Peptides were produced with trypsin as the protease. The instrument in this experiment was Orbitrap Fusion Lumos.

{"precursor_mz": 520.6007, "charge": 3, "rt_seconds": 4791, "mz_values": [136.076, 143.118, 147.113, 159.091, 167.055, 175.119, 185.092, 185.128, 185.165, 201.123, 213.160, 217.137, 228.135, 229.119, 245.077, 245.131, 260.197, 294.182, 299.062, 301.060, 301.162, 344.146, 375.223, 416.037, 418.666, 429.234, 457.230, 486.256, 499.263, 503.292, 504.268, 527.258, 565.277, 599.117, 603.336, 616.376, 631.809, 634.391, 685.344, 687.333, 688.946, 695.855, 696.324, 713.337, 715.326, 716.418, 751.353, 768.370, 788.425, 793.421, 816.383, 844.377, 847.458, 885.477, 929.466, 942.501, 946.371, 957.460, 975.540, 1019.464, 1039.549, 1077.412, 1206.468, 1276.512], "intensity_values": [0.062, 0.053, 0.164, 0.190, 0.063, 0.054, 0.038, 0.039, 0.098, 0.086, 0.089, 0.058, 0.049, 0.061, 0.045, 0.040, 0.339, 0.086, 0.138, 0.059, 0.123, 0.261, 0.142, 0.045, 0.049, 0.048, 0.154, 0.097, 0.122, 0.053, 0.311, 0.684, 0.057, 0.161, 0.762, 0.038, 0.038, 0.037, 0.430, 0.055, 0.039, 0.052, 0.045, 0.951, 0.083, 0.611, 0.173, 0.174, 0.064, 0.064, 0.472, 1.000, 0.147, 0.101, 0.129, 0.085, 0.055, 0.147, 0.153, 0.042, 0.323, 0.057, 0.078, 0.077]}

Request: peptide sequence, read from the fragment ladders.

Precursor (3+) at m/z 520.6007: neutral mass 1558.780 Da.

Reading the y ions from the C-terminus, with water plus a proton (19.018) as the start:
y1 147.113: +128.095 = K
y2 260.197: +113.084 = L/I
y3 375.223: +115.026 = D
y4 504.268: +129.045 = E
y5 603.336: +99.068 = V
y6 716.418: +113.082 = L/I
y7 847.458: +131.040 = M
From the final y ion to the whole peptide (MH+): 712.33 = a gap that this step does not resolve

We read the b series from the N-terminus, starting from a proton (1.007):
b(n) 301.162: +300.155 = a gap that this step does not resolve
b(n) 527.258: +226.096 = a gap that could be E + P
b(n) 713.337: +186.079 = W
b(n) 844.377: +131.040 = M
b(n) 957.460: +113.083 = L/I

These singly charged ions give only part of the sequence: (300.155 Da)(226.096 Da)WMLVEDLK. Leu and Ile weigh the same, so both are written L.

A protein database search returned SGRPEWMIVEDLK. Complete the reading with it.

- SGR: calculated 300.155, observed 300.155
- PE: calculated 226.095, observed 226.096
Total: 1558.781 Da calculated, 1558.780 Da from the precursor.

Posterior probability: 99%
Fragment annotation:
147.113	y1
159.091	imm W
185.165	internal IV-CO
201.123	internal VE-CO
213.160	internal IV
217.137	internal MI-CO
229.119	internal VE
245.077	internal ED
245.131	internal MI
260.197	y2
301.162	b3
344.146	internal VED
375.223	y3
457.230	internal IVED
486.256	y4-H2O
499.263	a5
504.268	y4
527.258	b5
603.336	y5
685.344	a6
713.337	b6
716.418	y6
816.383	a7
844.377	b7
847.458	y7
929.466	a8
957.460	b8